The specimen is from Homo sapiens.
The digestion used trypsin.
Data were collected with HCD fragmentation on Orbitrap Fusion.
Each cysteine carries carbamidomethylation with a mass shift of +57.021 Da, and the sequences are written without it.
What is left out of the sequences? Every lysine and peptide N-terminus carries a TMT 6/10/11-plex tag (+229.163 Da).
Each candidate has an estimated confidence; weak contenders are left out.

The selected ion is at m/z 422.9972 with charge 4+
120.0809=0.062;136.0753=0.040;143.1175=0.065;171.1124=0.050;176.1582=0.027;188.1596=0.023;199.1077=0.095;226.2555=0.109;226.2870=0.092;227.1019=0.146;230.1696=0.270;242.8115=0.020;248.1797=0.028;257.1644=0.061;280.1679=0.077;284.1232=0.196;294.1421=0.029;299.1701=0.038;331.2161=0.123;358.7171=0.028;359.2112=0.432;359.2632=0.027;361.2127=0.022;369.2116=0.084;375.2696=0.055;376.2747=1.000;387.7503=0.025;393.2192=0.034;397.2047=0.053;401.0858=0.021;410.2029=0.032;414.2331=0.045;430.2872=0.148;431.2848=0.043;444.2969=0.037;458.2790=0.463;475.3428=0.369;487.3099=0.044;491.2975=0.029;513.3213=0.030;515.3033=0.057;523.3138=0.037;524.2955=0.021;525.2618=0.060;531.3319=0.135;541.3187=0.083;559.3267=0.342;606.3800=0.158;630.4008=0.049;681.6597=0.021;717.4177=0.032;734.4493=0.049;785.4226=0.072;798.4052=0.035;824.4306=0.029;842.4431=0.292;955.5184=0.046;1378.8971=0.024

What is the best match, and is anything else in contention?
- EVTPEGLQMVK (firm)

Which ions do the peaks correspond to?
m/z 376.27: y1
m/z 458.28: b2
m/z 359.21: b1
m/z 475.34: y2
m/z 559.33: b3
m/z 842.44: b6
m/z 230.17: intact tag
m/z 284.12: int. PEG
m/z 606.38: y3
m/z 430.29: a2
m/z 227.10: int. PE
m/z 531.33: a3
m/z 331.22: a1
m/z 199.11: int. TP
m/z 541.32: b3-H2O
m/z 785.42: b5
m/z 143.12: int. GL-CO
m/z 525.26: int. PEGLQ
m/z 397.20: int. PEGL
m/z 171.11: int. GL
m/z 955.52: b7
m/z 299.17: int. GLQ
m/z 717.42: y4-NH3
m/z 824.43: b6-H2O

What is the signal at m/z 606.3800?
The peak at m/z 606.3800 is assigned to y3, which represents the last 3 residues (MVK), charge 1+.

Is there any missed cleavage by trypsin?
No missed cleavages.

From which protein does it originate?
Bifunctional phosphoribosylaminoimidazole carboxylase/phosphoribosylaminoimidazole succinocarboxamide synthetase (PAICS, P22234), residues 236 to 246.